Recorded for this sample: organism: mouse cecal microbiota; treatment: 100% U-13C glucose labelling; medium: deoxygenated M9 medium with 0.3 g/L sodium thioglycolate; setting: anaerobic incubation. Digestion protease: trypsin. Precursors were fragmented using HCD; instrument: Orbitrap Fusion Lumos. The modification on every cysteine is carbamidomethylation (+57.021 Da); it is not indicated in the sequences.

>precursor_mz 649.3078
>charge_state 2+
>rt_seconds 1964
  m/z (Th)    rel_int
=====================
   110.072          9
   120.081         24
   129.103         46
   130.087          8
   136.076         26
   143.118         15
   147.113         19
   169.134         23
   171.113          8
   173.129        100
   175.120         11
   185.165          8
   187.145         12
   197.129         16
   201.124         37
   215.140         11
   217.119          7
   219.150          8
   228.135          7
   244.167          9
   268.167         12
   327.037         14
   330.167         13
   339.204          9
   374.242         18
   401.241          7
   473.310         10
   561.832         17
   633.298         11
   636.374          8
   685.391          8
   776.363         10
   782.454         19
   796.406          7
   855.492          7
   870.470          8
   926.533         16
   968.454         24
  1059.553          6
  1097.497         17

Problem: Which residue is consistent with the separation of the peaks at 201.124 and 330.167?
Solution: They sit 129.043 apart, and that matches glutamate (E) (residue mass 129.043).

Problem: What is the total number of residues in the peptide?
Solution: Peptide length = 11 residues.

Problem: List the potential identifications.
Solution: SLEGDCYVNLK [very high]

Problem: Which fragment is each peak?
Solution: y_1-H2O at 129.103; y_1-NH3 at 130.087; immonium Y at 136.076; y_1 at 147.113; a_2 at 173.129; b_2 at 201.124; int NL at 228.135; b_3 at 330.167; y_3 at 374.242; y_4 at 473.310; y_5 at 636.374; y_6 at 796.406; y_8 at 968.454; y_9 at 1097.497

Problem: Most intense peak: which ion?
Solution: The signal at m/z 173.129 is annotated a_2: the first 2 residues (SL), charge 1+, minus CO.

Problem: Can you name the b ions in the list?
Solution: b2 and b3.

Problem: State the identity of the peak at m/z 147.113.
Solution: The peak at m/z 147.113 belongs to y_1, i.e. the last residue (K), charge 1+.

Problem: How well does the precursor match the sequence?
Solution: The calculated m/z comes out at 649.3083, for an error of -0.7 ppm.